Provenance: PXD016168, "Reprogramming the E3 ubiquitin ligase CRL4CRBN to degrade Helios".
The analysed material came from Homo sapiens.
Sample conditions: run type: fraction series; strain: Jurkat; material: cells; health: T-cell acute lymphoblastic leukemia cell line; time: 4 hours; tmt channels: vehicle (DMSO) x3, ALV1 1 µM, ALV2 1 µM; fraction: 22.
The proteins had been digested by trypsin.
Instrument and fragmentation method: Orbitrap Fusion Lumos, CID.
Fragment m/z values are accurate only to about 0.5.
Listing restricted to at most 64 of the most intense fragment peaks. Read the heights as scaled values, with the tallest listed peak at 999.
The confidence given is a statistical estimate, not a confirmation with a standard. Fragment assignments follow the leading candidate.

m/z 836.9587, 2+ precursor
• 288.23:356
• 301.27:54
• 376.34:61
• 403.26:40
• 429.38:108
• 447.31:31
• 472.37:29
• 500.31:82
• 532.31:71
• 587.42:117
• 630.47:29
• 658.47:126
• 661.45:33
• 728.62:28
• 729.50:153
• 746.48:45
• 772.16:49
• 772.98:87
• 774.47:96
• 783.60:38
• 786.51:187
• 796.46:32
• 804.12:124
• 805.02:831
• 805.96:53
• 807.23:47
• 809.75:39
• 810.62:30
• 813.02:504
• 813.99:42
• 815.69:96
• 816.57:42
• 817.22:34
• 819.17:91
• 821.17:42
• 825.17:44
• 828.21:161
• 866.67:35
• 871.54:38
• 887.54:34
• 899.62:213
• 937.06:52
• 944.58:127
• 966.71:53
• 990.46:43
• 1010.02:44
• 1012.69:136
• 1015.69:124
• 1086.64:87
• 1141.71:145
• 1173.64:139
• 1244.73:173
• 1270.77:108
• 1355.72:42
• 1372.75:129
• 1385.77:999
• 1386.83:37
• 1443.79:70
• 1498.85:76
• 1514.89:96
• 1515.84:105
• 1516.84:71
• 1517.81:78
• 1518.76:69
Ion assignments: 288.23 = y2+, 301.27 = b1+, 403.26 = y3+, 429.38 = b2+, 472.37 = a3+, 500.31 = b3+, 532.31 = y4+, 587.42 = b4+, 630.47 = a5+, 658.47 = b5+, 661.45 = y5+, 729.50 = b6+, 774.47 = y6+, 786.51 = b7+, 828.21 = prec-H2O++, 871.54 = a8+, 887.54 = y7+, 899.62 = b8+, 944.58 = y8+, 1012.69 = b9+, 1015.69 = y9+, 1086.64 = y10+, 1141.71 = b10+, 1173.64 = y11+, 1244.73 = y12+, 1270.77 = b11+, 1355.72 = y13-NH3+, 1372.75 = y13+, 1385.77 = b12+, 1386.83 = b12+ iso1, 1498.85 = b13+
Peptide matches:
#1 [+229.1629]-AQASAAGILEEDLR, probability 99%
Mods: a TMT 6/10/11-plex tag on the N-terminus
Chemical formula: C68[13C]4H122N19[15N]O25
Theoretical neutral mass: 1671.8995 Da
Precursor mass error: +2.0 ppm
Share of listed intensity explained: 58%
Cleavages seen: 13 of 13
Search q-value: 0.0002
Protein's organism: Homo sapiens
Order not fixed by the main ion series: none